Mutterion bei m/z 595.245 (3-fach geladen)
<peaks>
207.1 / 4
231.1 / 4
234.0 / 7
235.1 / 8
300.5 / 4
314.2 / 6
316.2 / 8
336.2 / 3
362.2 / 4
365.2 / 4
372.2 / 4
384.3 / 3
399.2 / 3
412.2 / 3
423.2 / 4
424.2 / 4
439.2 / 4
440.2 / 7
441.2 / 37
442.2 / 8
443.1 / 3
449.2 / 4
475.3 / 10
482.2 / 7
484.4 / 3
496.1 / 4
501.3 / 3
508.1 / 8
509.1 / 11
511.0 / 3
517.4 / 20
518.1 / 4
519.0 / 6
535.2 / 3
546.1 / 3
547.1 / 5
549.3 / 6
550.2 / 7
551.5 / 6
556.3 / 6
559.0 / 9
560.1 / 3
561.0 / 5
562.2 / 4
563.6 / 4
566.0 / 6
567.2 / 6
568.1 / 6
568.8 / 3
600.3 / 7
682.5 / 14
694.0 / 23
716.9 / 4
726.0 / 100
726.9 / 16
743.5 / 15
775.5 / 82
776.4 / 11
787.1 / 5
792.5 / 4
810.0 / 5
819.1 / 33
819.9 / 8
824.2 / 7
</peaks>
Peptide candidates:
1) FSVSC(+57.02)M(+15.99)HGDM(+15.99)PQAER [0.90]
Modifications: carbamidomethylation on C5, oxidation on M6 and oxidation on M10 | Molecular formula: C71H110N22O26S3 | Theoretical neutral mass: 1782.7124 Da | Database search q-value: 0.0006 | Organism: Trypanosoma cruzi | Measured neutral mass: 1782.713 Da | Residues whose order the peaks leave open: C5-M10, P11-R15
Peak annotations: 726.0 (y12(2+)), 775.5 (y13(2+)), 819.1 (y14(2+)), 517.4 (y13(3+)), 682.5 (y11(2+)), 235.1 (b2), 600.3 (y5), 207.1 (a2)

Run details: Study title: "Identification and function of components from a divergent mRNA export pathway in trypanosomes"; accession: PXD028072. The sample material stems from Trypanosoma cruzi Dm28c. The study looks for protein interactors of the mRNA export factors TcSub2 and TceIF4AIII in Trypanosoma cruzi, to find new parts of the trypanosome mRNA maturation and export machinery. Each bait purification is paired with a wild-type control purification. Recorded for this sample: strain: Dm28c; treatment: pull-down bait TceIF4AIII. Enzyme: trypsin. Instrument = LTQ Orbitrap XL ETD. Low-resolution MS/MS; allow 0.5 m/z on fragment masses.